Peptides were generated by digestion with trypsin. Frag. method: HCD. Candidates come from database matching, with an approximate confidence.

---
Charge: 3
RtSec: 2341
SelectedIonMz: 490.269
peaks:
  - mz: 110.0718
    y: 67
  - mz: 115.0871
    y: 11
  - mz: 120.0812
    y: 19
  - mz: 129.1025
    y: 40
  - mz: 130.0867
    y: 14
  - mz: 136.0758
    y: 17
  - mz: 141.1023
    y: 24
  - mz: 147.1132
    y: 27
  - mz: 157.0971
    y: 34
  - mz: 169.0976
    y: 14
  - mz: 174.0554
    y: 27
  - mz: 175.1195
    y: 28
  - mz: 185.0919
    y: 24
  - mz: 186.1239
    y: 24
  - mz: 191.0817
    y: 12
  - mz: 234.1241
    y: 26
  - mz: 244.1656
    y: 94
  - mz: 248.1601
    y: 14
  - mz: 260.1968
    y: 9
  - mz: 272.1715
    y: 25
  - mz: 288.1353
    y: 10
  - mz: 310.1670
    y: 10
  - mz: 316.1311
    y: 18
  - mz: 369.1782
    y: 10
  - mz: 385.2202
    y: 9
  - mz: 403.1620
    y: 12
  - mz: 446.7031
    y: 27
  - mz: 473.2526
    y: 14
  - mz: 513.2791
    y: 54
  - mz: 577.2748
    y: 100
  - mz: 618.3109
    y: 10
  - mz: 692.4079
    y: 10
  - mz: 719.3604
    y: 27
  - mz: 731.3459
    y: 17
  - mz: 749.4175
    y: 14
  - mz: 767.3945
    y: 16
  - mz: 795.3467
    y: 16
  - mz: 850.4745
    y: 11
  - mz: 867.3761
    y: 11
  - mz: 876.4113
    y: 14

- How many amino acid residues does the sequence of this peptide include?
  The peptide has 14 residues.

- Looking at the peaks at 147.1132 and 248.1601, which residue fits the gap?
  Gap of 101.0469 observed, consistent with residue mass 101.0477 for threonine (T).

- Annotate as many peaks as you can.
  * 147.1132 = y1+ +K
* 248.1601 = y2+ +T
* 385.2202 = y3+ +H
* 692.4079 = y6+ +PPI
* 749.4175 = y7+ +G
* 850.4745 = y8+ +T
* 169.0976 = b2+ +PA
* 369.1782 = b4+ +EA
* 310.1670 = b6++ +LH
* 129.1025 = y1-H2O+
* 130.0867 = y1-NH3+
* 141.1023 = a2+
* 110.0718 = H immonium

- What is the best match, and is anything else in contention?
  PAEALHTGPPIHTK
Certainty: confident, 99%

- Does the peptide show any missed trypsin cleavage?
  No, none.

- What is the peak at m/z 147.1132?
  At m/z 147.1132 the ion is y1+, which denotes the last residue (K), charge 1+.

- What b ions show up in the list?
  b2, b4 and b6.

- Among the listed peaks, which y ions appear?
  y1, y2, y3, y6, y7 and y8.